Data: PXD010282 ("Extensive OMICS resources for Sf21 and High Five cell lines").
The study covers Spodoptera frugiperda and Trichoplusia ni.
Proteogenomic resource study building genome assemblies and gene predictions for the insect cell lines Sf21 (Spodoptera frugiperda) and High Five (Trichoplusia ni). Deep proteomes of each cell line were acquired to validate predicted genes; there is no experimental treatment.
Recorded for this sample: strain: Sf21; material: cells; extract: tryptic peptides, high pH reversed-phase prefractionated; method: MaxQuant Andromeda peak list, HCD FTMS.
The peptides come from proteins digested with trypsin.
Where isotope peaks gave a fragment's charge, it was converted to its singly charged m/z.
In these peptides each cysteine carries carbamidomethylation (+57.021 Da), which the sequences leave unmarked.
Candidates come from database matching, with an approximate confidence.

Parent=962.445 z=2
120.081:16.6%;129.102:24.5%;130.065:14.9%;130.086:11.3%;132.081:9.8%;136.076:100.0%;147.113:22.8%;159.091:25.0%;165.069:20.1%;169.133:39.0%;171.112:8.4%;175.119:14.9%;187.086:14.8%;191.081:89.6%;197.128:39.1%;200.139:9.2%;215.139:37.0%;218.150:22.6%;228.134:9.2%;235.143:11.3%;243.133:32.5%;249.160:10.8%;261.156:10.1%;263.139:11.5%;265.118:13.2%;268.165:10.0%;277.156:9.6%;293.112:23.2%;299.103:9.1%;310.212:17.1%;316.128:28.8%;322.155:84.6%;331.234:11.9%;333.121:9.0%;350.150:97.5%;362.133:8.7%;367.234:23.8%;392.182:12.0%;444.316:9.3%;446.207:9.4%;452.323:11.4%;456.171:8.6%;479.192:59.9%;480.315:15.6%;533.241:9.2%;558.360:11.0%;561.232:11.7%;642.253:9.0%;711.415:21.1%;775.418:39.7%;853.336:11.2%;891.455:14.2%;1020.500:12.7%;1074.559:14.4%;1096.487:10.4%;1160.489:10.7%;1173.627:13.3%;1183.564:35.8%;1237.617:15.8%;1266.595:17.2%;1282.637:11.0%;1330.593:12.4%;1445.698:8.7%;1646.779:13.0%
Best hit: YWEYVYEDSMNLIAK - very strong, 99%
PTMs: none
Bond coverage: 11 of 14
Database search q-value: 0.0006
Source protein: Citrate synthase (LOC118262833, A0A2H1VNY9)
Order not fixed by the main ion series: Y1-W2, D8-M10
Fragment ions: 129.10 y1-H2O, 130.09 y1-NH3, 136.08 Y immonium, 147.11 y1, 159.09 W immonium, 200.14 y2-H2O, 218.15 y2, 322.16 a2, 331.23 y3, 333.12 internal-SMN, 350.15 b2, 392.18 internal-EYV, 444.32 y4, 446.21 internal-SMNL, 479.19 b3, 558.36 y5, 642.25 b4, 891.46 y8, 1020.50 y9, 1183.56 y10, 1282.64 y11, 1445.70 y12